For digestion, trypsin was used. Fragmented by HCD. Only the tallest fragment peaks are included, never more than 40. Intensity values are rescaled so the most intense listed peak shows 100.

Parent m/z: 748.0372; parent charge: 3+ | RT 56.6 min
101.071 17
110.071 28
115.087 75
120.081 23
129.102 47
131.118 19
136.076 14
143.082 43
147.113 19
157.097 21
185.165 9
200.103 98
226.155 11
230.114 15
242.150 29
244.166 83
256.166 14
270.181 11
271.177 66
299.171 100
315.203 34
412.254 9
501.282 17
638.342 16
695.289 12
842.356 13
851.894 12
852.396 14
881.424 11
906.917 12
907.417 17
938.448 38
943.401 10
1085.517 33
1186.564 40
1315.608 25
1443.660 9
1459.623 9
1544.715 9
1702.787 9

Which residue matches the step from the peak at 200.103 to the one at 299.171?
That is a gap of 99.068, so it matches valine (V) (residue mass 99.068).

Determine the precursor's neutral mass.
Using (m/z − 1.00728) × 3, the mass is 2241.090 Da.

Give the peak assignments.
147.113 = y1 +K, 244.166 = y2 +P, 315.203 = y3 +A, 501.282 = y4 +W, 638.342 = y5 +H, 881.424 = y7 +NE, 938.448 = y8 +G, 1085.517 = y9 +F, 1186.564 = y10 +T, 1315.608 = y11 +E, 1443.660 = y12 +Q, 1544.715 = y13 +T, 1702.787 = y15 +GT, 851.894 = y15^2, 143.082 = b1 +(+43.01)-V, 200.103 = b2 +G, 299.171 = b3 +V, 412.254 = b4 +L, 129.102 = y1-H2O, 226.155 = y2-H2O, 906.917 = y16-H2O^2, 907.417 = y16-NH3^2, 115.087 = a1, 271.177 = a3, 157.097 = int(GV), 230.114 = int(TQ), 242.150 = int(LQ), 270.181 = int(GVL), 101.071 = imm(Q), 110.071 = imm(H), 120.081 = imm(F), 852.396 = y15^2 isotope

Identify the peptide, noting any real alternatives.
  (+43.01)-VGVLQGTTQETFGNEHWAPK	85%
  something else	15%